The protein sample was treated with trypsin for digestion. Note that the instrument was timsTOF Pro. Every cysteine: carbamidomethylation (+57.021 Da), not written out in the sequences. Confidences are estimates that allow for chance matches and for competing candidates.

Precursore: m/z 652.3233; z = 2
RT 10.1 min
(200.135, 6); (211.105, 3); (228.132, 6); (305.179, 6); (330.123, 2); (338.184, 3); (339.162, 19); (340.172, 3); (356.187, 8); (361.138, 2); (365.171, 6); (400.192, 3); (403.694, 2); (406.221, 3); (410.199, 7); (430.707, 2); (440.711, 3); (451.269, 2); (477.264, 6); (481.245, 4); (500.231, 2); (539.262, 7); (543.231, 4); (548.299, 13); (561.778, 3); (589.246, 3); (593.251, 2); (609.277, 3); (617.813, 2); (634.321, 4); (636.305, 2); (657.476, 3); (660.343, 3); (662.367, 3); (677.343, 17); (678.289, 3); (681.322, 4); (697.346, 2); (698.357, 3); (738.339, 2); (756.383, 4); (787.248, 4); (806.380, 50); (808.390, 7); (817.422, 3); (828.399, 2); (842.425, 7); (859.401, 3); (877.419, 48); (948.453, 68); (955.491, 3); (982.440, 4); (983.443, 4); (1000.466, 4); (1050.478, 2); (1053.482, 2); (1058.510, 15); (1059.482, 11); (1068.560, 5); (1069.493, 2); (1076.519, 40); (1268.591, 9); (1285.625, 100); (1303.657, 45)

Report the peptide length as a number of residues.
A total of 13 residues.

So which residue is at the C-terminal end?
Lysine [K].

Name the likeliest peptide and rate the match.
QVQAAEEAATSAK
Certainty: near certain
Close rivals: none close

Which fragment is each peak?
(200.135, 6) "a_2"; (211.105, 3) "b_2-NH3"; (228.132, 6) "b_2"; (305.179, 6) "y_3"; (330.123, 2) "?"; (338.184, 3) "?"; (339.162, 19) "b_3-NH3"; (340.172, 3) "?"; (356.187, 8) "b_3"; (361.138, 2) "?"; (365.171, 6) "?"; (400.192, 3) "?"; (403.694, 2) "y_8 2+"; (406.221, 3) "y_4"; (410.199, 7) "b_4-NH3"; (430.707, 2) "?"; (440.711, 3) "?"; (451.269, 2) "?"; (477.264, 6) "y_5"; (481.245, 4) "?"; (500.231, 2) "?"; (539.262, 7) "?"; (543.231, 4) "?"; (548.299, 13) "y_6"; (561.778, 3) "?"; (589.246, 3) "?"; (593.251, 2) "?"; (609.277, 3) "?"; (617.813, 2) "?"; (634.321, 4) "?"; (636.305, 2) "?"; (657.476, 3) "?"; (660.343, 3) "?"; (662.367, 3) "?"; (677.343, 17) "y_7"; (678.289, 3) "?"; (681.322, 4) "?"; (697.346, 2) "?"; (698.357, 3) "?"; (738.339, 2) "b_7-H2O"; (756.383, 4) "?"; (787.248, 4) "?"; (806.380, 50) "y_8"; (808.390, 7) "?"; (817.422, 3) "?"; (828.399, 2) "?"; (842.425, 7) "?"; (859.401, 3) "y_9-H2O"; (877.419, 48) "y_9"; (948.453, 68) "y_10"; (955.491, 3) "?"; (982.440, 4) "b_10-NH3"; (983.443, 4) "b_10-NH3 M+1"; (1000.466, 4) "?"; (1050.478, 2) "?"; (1053.482, 2) "?"; (1058.510, 15) "y_11-H2O"; (1059.482, 11) "y_11-NH3"; (1068.560, 5) "?"; (1069.493, 2) "?"; (1076.519, 40) "y_11"; (1268.591, 9) "?"; (1285.625, 100) "?"; (1303.657, 45) "?"

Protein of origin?
GRIP domain-containing protein (PDIGIT_LOCUS11855, A0A9W4XV08), residues 372 to 384.